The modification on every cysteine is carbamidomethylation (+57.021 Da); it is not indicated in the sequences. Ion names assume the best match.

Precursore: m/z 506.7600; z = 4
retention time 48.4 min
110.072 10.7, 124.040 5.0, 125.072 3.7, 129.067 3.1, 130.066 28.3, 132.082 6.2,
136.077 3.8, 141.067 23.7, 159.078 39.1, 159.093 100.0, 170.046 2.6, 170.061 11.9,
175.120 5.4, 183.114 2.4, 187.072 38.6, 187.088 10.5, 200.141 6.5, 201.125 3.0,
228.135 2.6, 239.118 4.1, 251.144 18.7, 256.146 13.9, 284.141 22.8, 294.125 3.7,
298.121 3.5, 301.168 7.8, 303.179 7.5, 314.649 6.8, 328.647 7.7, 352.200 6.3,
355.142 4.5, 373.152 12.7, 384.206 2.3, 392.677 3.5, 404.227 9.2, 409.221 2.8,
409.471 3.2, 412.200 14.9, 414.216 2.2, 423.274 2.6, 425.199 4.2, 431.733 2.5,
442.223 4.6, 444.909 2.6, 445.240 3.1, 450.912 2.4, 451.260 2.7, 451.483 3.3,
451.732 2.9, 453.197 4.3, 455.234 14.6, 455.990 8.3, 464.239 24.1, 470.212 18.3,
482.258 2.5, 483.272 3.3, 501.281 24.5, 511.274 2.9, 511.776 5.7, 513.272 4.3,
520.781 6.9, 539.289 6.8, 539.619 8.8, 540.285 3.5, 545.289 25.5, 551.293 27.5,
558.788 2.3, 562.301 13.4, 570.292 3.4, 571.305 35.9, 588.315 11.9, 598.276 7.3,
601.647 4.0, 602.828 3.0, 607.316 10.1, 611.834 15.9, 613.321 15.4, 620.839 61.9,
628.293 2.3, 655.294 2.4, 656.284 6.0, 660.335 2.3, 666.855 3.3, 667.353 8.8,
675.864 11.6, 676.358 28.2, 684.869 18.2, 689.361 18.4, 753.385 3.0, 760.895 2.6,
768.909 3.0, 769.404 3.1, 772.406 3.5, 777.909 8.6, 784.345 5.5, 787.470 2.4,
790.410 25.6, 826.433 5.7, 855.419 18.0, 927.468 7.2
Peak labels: W immonium (159.093), y11++ (620.839), a2 (159.078), b2 (187.072), y10++ (571.305), y12-NH3++ (676.358), y14+++ (551.293), y7 (790.410), y4 (501.281), y8++ (464.239), int. WP (284.141), y4++ (251.144), y6 (689.361), y12++ (684.869), y11-H2O++ (611.834), y15+++ (613.321), int. PWQ (412.200), y8-H2O++ (455.234), int. WP-CO (256.146), y10-H2O++ (562.301), b3 (373.152), y5 (588.315), y12-H2O++ (675.864), H immonium (110.072), y3 (404.227), y13++ (777.909), y2 (303.179), int. WPWQ (598.276), y8 (927.468), y9++ (520.781), int. QV-CO (200.141), int. TLH (352.200), b5 (656.284), y9-H2O++ (511.776), y14++ (826.433), b6 (784.345), y1 (175.120), b3-H2O (355.142), int. HT (239.118), y7-H2O (772.406), y4-H2O (483.272), y13-H2O++ isotope (769.404), y13-H2O++ (768.909), int. VT (201.125), int. QV (228.135), int. VT-H2O (183.114), a5 (628.293), int. WQV (414.216)
Hits: {"GEWPWQVTLHTTSPTQR": 0.99}
Modifications: none; Molecular formula: C91H134N26O27; Error: +9.7 ppm; Matched intensity: 70%; Backbone bonds with an ion: 15 of 16; Protein's organism: Homo sapiens

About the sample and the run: The sample under study is from Homo sapiens. Digestion enzyme: trypsin. Fragmentation: HCD.